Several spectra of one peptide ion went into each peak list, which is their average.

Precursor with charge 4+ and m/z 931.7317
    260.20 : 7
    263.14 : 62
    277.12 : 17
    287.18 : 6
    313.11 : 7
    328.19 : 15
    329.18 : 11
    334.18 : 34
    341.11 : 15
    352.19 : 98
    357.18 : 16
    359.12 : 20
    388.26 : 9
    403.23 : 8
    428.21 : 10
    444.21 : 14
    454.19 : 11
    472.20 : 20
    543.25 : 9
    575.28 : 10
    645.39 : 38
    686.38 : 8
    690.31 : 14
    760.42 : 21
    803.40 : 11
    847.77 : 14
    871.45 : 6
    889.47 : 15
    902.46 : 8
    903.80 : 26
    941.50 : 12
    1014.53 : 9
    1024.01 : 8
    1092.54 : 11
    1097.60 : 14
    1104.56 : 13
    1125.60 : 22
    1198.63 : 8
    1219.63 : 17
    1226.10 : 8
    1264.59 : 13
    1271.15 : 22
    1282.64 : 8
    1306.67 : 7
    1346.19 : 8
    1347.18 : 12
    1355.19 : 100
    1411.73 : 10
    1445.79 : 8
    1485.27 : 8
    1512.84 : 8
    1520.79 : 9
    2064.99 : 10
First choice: LVDN(deam)GAIAFIPAPFLHAVRDELVC(cam)SQEN(deam)GTVQIK - 99%
PTMs: deamidation on N4, carbamidomethylation on C24 and deamidation on N28
Theoretical neutral mass: 3722.8978 Da
Protein's organism: Escherichia coli
Order not shown by the fragments: L1-D3, N4-I7, P13-L15, A17-D20, E21-V23, S25-Q26, G29-V31, I33-K34
Peak annotations:
| m/z | ion |
|---|---|
| 260.20 | y2 +IK |
| 388.26 | y3 +Q |
| 645.39 | y6 +GTV |
| 760.42 | y7 +N(deam) |
| 889.47 | y8 +E |
| 1104.56 | y10 +SQ |
| 1264.59 | y11 +C(cam) |
| 803.40 | y14++ +ELV |
| 1024.01 | y18++ |
| 1092.54 | y19++ +H |
| 1271.15 | y22++ +PFL |
| 847.77 | y22+++ |
| 1306.67 | y23++ +A |
| 871.45 | y23+++ |
| 1355.19 | y24++ +P |
| 903.80 | y24+++ |
| 1411.73 | y25++ +I |
| 941.50 | y25+++ |
| 1485.27 | y26++ +F |
| 1520.79 | y27++ +A |
| 328.19 | b3 +LVD |
| 902.46 | b9 |
| 1346.19 | y24-H2O++ |
| 329.18 | internal-TVQ |
| 357.18 | internal-N(deam)GAI |
| 359.12 | internal-DN(deam)GA |
| 403.23 | internal-AIAF |

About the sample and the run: Material from Escherichia coli was analysed. Precursor fragmentation: HCD.